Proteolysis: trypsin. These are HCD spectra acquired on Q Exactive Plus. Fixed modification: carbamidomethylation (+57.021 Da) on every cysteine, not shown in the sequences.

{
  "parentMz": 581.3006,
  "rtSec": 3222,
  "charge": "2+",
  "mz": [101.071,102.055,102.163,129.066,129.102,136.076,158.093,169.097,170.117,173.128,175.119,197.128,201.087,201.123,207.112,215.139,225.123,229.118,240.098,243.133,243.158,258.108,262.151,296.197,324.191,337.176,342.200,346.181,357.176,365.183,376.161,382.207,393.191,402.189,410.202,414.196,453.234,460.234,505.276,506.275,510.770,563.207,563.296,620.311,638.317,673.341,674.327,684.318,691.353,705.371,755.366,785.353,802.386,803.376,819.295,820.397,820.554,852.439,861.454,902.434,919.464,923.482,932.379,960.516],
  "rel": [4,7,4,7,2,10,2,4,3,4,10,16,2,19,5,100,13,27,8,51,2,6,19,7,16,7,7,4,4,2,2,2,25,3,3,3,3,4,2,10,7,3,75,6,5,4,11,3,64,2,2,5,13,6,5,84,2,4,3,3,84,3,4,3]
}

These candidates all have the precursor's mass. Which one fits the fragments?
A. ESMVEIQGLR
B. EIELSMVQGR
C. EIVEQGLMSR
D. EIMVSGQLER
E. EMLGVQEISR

Answer: C
Looking at matched b and y ions, we get 1 for A, 5 for B, 12 for C, 4 for D and 2 for E.

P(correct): 99%
Fragment assignments:
101.071,Imm-Q
102.055,a1
158.093,y1-17
175.119,y1
201.123,VE-28 internal
215.139,a2
225.123,b2-18
229.118,VE internal
240.098,EQ-18 internal
243.133,b2
258.108,EQ internal
262.151,y2
324.191,b3-18
337.176,y6-18^2
342.200,b3
346.181,y6^2
357.176,VEQ internal
376.161,y3-17
393.191,y3
402.189,y7-17^2
414.196,VEQG internal
453.234,b4-18
460.234,y8^2
506.275,y4
563.296,y5
638.317,b6-18
673.341,y6-18
674.327,y6-17
691.353,y6
802.386,y7-18
803.376,y7-17
820.397,y7
902.434,y8-17
919.464,y8